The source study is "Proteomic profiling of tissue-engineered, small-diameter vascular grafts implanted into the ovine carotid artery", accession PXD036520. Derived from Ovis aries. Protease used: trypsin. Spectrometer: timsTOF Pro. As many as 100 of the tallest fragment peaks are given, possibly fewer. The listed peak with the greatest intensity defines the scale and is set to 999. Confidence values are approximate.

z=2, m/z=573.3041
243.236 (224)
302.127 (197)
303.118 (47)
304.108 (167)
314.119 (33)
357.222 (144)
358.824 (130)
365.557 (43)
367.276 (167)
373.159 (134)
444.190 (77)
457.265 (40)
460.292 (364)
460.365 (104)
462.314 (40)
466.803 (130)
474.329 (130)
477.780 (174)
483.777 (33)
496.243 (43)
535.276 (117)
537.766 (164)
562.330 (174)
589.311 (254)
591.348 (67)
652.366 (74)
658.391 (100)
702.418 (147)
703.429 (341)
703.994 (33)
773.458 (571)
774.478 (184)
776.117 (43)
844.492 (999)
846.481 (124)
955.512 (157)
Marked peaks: {"y4": 460.29, "y6": 702.42, "y7": 773.46, "y8": 844.49, "b3": 373.16, "b4": 444.19, "y9-NH3": 955.51, "y9-H2O²⁺": 477.78}
Best candidate: (+42.01)-MQAALEITAR
Confidence: high
Molecular formula: C48H84N14O16S | Calculated monoisotopic mass: 1144.5910 Da | Precursor error: +2.3 ppm | Share of listed intensity explained: 44% | Bonds covered: 4 of 9 | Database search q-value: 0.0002 | Protein: Coiled-coil-helix-coiled-coil-helix domain containing 5 (CHCHD5, A0AC11AR58) | Organism: Ovis aries | Residues the ladder does not order: M1-Q2, L5-E6, I7-R10